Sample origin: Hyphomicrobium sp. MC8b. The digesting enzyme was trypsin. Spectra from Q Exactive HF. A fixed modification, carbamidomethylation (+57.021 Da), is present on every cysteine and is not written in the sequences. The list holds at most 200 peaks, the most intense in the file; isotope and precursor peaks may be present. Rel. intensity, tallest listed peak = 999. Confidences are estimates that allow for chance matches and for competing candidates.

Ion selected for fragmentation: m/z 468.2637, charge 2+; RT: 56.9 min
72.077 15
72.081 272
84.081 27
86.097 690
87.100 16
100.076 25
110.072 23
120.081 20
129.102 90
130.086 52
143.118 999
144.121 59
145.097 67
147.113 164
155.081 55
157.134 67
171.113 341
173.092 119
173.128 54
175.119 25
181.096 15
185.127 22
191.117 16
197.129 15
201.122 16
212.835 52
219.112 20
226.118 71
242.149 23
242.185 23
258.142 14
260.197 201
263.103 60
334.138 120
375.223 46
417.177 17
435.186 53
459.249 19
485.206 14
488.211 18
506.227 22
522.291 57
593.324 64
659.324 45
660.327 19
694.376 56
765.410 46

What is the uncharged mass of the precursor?
Computed: 934.513 Da. Method: (m/z − 1.00728) × 2.

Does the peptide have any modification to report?
No reportable modification.

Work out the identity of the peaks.
147.113 y1; 260.197 y2; 375.223 y3; 522.291 y4; 593.324 y5; 694.376 y6; 765.410 y7; 171.113 b2; 242.149 b3; 129.102 y1-18; 130.086 y1-17; 242.185 y2-18; 143.118 a2; 145.097 int AT-28; 155.081 int AT-18; 157.134 int LA-28; 173.092 int AT; 185.127 int LA; 191.117 int AF-28; 219.112 int AF; 263.103 int FD; 334.138 int AFD; 435.186 int TAFD; 84.081 imm. K-17; 86.097 imm. L/I; 120.081 imm. F; 87.100 imm. L/I 13C; 144.121 a2 13C

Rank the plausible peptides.
GLATAFDIK
Confidence: firm

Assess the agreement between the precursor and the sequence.
The error is +0.5 ppm relative to the theoretical m/z of 468.2635.

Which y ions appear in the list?
y1, y2, y3, y4, y5, y6 and y7.

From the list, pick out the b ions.
b2 and b3.

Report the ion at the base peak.
That's a2 at m/z 143.118, in other words the first 2 residues (GL), charge 1+, minus CO.